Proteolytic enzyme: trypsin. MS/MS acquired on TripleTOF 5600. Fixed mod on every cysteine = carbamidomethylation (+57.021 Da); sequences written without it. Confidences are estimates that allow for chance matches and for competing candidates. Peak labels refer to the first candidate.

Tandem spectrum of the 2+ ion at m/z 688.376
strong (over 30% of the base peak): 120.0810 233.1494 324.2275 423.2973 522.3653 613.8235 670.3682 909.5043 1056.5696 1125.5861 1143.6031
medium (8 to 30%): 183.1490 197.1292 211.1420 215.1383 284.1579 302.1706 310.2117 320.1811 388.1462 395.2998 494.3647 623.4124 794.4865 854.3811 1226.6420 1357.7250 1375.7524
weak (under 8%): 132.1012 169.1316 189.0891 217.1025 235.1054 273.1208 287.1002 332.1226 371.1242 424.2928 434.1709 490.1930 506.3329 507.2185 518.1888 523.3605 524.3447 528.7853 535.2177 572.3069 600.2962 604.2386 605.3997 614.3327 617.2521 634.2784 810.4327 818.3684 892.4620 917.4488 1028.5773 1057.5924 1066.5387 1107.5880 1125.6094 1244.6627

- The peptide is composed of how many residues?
  13 residues.

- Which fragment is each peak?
  - y1, 132.1012
- y2, 233.1494
- y3, 320.1811
- y8, 854.3811
- y10, 1066.5387
- b2, 197.1292
- b3, 310.2117
- b4, 423.2973
- b5, 522.3653
- b6, 623.4124
- b8, 794.4865
- b9, 909.5043
- b10, 1056.5696
- b11, 1143.6031
- b12, 1244.6627
- y2-H2O, 215.1383
- y3-H2O, 302.1706
- b6-H2O, 605.3997
- b11-H2O, 1125.5861
- b12-H2O, 1226.6420
- a2, 169.1316
- a4, 395.2998
- a10, 1028.5773
- prec, 1375.7524
- int PI-CO, 183.1490
- int PI, 211.1420
- int FS, 235.1054
- int TGN, 273.1208
- int GND, 287.1002
- int PII, 324.2275
- int TGND, 388.1462
- int PIIVT, 524.3447
- Imm-F, 120.0810

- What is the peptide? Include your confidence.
  VPIIVTGNDFSTL
Assignment confidence: 85%
Other candidates: VPLIVTGNDFSTL (10%)
Mass alone cannot separate the I and L versions.

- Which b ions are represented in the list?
  b2, b3, b4, b5, b6, b8, b9, b10, b11 and b12.

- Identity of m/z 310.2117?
  Ion b3 is the peak at m/z 310.2117: the first 3 residues (VPI), charge 1+.

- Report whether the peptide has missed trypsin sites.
  There are none.